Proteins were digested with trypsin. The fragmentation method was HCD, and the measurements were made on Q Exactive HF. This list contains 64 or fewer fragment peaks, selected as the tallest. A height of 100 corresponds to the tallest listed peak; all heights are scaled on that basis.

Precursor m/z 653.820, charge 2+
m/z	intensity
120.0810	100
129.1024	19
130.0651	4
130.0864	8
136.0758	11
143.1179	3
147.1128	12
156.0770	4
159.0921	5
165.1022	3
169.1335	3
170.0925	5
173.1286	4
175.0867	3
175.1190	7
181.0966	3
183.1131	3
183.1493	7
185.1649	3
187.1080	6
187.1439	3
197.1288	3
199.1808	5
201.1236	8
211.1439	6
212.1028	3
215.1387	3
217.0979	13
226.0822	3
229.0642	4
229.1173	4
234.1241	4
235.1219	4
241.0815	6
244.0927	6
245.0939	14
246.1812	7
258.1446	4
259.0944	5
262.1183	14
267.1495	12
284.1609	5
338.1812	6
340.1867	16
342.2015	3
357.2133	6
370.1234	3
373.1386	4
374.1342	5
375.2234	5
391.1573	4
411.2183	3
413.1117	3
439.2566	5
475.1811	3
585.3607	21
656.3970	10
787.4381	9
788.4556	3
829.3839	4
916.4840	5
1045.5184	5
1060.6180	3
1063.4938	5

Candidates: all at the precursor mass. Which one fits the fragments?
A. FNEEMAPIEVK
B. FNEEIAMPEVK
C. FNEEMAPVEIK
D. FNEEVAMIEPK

The answer is A. How many b and y ions does each candidate match? 10 for A, 8 for B, 8 for C and 7 for D.

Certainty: 0.99
Matched peaks:
120.08 Imm-F
129.10 y(1)-H2O
130.09 y(1)-NH3
147.11 y(1)
183.15 internal PI-CO
201.12 internal EV-CO
211.14 internal PI
226.08 internal NE-H2O
229.12 internal EV
234.12 a(2)
241.08 internal EE-H2O
244.09 internal NE
245.09 b(2)-NH3
246.18 y(2)
259.09 internal EE
262.12 b(2)
340.19 internal PIE
342.20 internal IEV
357.21 y(3)-H2O
374.13 b(3)-NH3
375.22 y(3)
391.16 b(3)
439.26 internal PIEV
585.36 y(5)
656.40 y(6)
787.44 y(7)
916.48 y(8)
1045.52 y(9)